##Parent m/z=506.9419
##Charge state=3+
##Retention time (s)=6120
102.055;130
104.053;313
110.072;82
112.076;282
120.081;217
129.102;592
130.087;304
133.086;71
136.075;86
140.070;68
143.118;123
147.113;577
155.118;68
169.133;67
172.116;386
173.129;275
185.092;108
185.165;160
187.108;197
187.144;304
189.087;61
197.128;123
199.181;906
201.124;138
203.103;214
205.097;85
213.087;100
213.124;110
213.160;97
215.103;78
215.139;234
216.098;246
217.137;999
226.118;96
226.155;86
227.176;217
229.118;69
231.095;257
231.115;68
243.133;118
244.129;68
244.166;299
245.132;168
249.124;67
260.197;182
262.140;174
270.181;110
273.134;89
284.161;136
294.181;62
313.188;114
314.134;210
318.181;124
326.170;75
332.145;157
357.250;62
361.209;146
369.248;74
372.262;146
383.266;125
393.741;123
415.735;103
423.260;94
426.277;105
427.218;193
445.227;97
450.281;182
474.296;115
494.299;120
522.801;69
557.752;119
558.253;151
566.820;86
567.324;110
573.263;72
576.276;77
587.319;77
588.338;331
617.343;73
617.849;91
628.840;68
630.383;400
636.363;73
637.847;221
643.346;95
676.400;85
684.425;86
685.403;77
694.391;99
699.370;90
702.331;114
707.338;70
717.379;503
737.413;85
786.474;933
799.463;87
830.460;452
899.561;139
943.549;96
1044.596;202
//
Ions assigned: 102.055 [Imm-E]; 104.053 [Imm-M]; 129.102 [y1-H2O]; 130.087 [y1-NH3]; 147.113 [y1]; 217.137 [a2]; 226.155 [y2-H2O]; 244.166 [y2]; 245.132 [b2]; 314.134 [internal TET-H2O]; 318.181 [a3]; 332.145 [internal TET]; 372.262 [y3]; 415.735 [y7^2+]; 445.227 [internal ITET]; 522.801 [y9^2+]; 576.276 [b5]; 587.319 [y10^2+]; 588.338 [y5]; 628.840 [y11-H2O^2+]; 637.847 [y11^2+]; 694.391 [y12^2+]; 699.370 [y6-H2O]; 717.379 [y6]; 830.460 [y7]; 943.549 [y8]; 1044.596 [y9]
Peptide: MITETIIETDKPK
How sure: confident
Also possible: none in contention
Mods: none; Formula: C66H115N15O23S; Calculated mass: 1517.8011 Da; Mass error: +1.8 ppm; Backbone bonds with an ion: 11 of 12

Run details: The origin of the sample is Homo sapiens. The sample: material: colorectal tissue, microdissected cells (FFPE); clinical group: adenoma. The technique used to fragment the peptides was HCD.